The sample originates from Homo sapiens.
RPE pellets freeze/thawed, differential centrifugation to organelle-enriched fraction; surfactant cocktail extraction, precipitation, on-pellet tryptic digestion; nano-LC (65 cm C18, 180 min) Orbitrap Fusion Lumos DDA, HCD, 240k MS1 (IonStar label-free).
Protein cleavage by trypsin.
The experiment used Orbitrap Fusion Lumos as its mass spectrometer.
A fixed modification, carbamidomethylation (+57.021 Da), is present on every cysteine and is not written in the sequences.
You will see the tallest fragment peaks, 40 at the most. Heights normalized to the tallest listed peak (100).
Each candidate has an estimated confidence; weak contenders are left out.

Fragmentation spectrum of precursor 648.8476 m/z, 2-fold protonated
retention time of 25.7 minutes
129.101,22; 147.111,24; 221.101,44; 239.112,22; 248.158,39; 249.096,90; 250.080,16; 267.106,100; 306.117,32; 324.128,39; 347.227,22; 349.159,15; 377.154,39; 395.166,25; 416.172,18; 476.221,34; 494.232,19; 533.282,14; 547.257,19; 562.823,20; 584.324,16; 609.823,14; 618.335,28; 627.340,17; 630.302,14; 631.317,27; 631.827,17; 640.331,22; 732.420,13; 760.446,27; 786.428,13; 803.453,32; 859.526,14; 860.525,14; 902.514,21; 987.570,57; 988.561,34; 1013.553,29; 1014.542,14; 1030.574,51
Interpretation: GHEAVESLQAKK (prob. 85%); alternatively GEHAVESLQAKK (prob. 5%)
Formula: C55H93N17O19; Mass error: -2.1 ppm; From protein: Bridge-like lipid transfer protein family member 3A (BLTP3A, Q6BDS2); Residues: 968-979; Species: Homo sapiens; Measured neutral mass: 1295.681 Da
Interpreted peaks under the best match: {"y1": 147.111, "y7": 803.453, "y8": 902.514, "b3": 324.128, "b4": 395.166, "b5": 494.232, "b9^2": 476.221, "y1-18": 129.101, "y7-17": 786.428, "b3-18": 306.117, "b4-18": 377.154, "precursor-17^2": 640.331}